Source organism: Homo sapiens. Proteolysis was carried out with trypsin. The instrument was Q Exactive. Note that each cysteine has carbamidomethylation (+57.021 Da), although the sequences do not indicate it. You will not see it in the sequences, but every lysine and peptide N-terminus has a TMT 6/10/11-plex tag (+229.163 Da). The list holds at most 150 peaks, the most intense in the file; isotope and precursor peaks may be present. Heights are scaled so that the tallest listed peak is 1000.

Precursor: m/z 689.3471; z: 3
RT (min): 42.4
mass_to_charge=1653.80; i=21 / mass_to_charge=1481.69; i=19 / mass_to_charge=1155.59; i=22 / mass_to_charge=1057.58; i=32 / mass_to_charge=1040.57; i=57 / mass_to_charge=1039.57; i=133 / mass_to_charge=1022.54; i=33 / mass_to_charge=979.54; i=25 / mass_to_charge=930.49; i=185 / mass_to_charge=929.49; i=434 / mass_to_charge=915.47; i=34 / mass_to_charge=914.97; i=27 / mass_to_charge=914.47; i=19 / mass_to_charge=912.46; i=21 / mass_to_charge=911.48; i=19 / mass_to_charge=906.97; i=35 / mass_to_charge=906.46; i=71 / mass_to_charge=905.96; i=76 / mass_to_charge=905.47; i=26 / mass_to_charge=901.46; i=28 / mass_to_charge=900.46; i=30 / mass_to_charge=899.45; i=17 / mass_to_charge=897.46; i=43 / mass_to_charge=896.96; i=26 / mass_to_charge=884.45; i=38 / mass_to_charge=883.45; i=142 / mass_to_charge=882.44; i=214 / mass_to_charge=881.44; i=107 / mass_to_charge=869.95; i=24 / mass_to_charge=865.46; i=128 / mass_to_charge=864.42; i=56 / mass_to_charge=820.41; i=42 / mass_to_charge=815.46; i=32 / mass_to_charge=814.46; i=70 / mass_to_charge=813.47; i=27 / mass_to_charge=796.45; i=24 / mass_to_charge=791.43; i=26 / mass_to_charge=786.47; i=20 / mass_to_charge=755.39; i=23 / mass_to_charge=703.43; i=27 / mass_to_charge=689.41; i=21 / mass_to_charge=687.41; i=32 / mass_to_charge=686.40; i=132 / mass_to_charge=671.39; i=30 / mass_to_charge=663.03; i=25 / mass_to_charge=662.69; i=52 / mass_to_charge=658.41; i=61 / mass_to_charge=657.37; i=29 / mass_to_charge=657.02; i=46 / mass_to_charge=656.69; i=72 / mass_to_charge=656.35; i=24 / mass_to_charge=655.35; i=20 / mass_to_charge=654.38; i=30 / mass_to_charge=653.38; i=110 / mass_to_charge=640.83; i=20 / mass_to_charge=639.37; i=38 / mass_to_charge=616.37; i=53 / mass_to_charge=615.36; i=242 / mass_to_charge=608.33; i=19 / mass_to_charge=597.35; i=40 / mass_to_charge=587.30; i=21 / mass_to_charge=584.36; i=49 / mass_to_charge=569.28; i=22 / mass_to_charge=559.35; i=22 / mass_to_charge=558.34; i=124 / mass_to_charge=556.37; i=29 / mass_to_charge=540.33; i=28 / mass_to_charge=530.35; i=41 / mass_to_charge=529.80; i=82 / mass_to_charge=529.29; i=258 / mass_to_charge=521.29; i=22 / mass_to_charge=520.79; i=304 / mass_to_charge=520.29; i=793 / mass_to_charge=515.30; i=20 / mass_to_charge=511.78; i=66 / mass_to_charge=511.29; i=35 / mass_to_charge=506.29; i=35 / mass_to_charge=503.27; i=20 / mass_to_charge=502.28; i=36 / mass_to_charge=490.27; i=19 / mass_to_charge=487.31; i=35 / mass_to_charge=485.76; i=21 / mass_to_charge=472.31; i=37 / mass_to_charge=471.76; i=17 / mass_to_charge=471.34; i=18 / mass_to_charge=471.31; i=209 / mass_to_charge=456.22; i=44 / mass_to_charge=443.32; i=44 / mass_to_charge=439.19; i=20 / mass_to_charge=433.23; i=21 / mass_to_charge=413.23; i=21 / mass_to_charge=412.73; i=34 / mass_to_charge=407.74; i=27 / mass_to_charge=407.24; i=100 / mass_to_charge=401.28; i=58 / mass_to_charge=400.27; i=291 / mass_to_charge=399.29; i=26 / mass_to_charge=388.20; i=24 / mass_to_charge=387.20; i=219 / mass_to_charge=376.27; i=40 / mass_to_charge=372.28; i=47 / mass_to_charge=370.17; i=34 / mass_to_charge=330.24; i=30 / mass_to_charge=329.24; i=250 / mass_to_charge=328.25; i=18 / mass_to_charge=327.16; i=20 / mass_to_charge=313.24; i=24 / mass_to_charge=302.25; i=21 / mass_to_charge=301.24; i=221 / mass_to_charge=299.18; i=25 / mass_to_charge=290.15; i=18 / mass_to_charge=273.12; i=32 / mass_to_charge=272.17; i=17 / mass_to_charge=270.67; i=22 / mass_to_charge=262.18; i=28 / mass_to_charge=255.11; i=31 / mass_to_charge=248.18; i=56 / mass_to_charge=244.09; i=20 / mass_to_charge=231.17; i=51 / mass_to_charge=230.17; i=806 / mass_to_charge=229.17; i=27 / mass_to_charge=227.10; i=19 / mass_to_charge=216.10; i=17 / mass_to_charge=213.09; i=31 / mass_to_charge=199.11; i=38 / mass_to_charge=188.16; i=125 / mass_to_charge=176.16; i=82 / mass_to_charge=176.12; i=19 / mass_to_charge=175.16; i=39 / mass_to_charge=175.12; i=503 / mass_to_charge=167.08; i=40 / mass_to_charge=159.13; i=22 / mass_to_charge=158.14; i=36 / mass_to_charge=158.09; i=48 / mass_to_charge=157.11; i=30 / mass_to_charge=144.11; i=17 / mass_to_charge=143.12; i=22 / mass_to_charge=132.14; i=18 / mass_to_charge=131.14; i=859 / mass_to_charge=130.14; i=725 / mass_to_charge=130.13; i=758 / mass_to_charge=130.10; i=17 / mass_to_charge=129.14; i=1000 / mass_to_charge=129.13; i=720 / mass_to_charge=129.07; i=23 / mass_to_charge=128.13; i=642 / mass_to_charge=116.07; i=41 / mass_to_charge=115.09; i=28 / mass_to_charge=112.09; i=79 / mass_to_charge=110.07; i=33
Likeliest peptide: VAASGAQDPEKS[+79.9663]PDR (almost certain)
Chemical formula: C78[13C]8H143N22[15N]2O32P | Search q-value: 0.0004 | Source protein: Centrosome and spindle pole-associated protein 1 (CSPP1, Q1MSJ5) | Location: 448-462 | Taxon: Homo sapiens
Peak assignments: immonium R-17 = 112.09, reporter ion = 128.13, int(GA) = 129.07, reporter ion = 129.13, reporter ion = 129.14, reporter ion = 130.13, reporter ion = 130.14, reporter ion = 131.14, reporter ion+i = 132.14, y1-18 = 157.11, y1-17 = 158.09, y1 = 175.12, y1+i = 176.12, int(PE-28) = 199.11, int(DP) = 213.09, int(ASG) = 216.10, int(PE) = 227.10, cleaved tag = 230.17, cleaved tag+i = 231.17, int(QD) = 244.09, y2-17 = 273.12, y2 = 290.15, a1 = 301.24, a1+i = 302.25, b1 = 329.24, b1+i = 330.24, y3-17 = 370.17, a2 = 372.28, y3 = 387.20, y3+i = 388.20, b2 = 400.27, b2+i = 401.28, y5-98^2 = 407.24, y5-98^2+i = 407.74, a3 = 443.32, y4-98 = 456.22, b3 = 471.31, y6-98^2 = 471.76, b3+i = 472.31, int(EK) = 487.31, y7-98^2 = 520.29, y7-98^2+i = 520.79, y7-98^2+2i = 521.29, a4 = 530.35, b4-18 = 540.33, b4 = 558.34, b4+i = 559.35, int(PEK) = 584.36, b5-18 = 597.35, b5 = 615.36, b5+i = 616.37, precursor-98^3 = 656.69, precursor-98^3+i = 657.02, a6 = 658.41, b6 = 686.40, b6+i = 687.41, a7 = 786.47, b12-98^2 = 791.43, b7-18 = 796.45, y5-98 = 813.47, b7 = 814.46, b7+i = 815.46, y14-98^2 = 820.41, b8-18 = 911.48, b8-17 = 912.46, b8 = 929.49, b8+i = 930.49, y7-98 = 1039.57, y7-98+i = 1040.57, b10 = 1155.59